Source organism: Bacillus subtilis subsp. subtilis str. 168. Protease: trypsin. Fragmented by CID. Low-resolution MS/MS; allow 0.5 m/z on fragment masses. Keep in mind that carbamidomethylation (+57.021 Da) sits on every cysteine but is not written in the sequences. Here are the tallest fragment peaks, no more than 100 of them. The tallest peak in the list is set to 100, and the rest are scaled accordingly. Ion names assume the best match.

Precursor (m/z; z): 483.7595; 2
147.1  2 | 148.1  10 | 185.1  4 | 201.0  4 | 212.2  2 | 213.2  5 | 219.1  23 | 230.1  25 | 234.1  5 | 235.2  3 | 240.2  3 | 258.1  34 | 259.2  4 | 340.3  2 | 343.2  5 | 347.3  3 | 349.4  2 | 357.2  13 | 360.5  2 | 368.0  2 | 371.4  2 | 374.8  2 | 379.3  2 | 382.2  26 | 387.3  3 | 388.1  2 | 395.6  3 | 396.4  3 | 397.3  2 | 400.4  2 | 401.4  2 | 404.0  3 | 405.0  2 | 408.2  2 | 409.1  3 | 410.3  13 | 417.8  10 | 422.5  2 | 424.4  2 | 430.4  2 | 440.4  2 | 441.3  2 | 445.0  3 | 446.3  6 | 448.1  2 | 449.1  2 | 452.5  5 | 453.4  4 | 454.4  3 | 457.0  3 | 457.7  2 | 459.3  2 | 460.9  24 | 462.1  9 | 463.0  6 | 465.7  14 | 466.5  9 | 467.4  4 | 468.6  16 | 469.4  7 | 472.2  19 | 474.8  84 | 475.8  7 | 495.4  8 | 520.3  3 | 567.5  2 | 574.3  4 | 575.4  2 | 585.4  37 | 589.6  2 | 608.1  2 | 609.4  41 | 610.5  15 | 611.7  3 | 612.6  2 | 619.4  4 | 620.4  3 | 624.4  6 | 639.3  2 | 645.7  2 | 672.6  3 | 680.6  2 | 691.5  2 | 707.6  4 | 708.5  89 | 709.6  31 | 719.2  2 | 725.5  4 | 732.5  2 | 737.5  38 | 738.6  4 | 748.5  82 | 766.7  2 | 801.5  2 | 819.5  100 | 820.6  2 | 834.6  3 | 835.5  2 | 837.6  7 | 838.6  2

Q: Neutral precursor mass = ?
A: Applying (m/z − 1.00728) × 2 yields 965.504 Da.

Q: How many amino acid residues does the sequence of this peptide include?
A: The peptide has 8 residues.

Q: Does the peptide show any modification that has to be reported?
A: No, there is none to report.

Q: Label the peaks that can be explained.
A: 148.1: y1 | 219.1: y2 | 382.2: y3 | 495.4: y4 | 343.2: b3 | 472.2: b4 | 585.4: b5 | 748.5: b6 | 819.5: b7 | 410.3: b7^2+ | 801.5: b7-H2O | 474.8: parent-H2O^2+ | 820.6: b7 M+1

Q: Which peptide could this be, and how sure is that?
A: KLTELYAE
Posterior probability: 98%

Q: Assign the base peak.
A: For m/z 819.5, the assignment is b7: the first 7 residues (KLTELYA), charge 1+.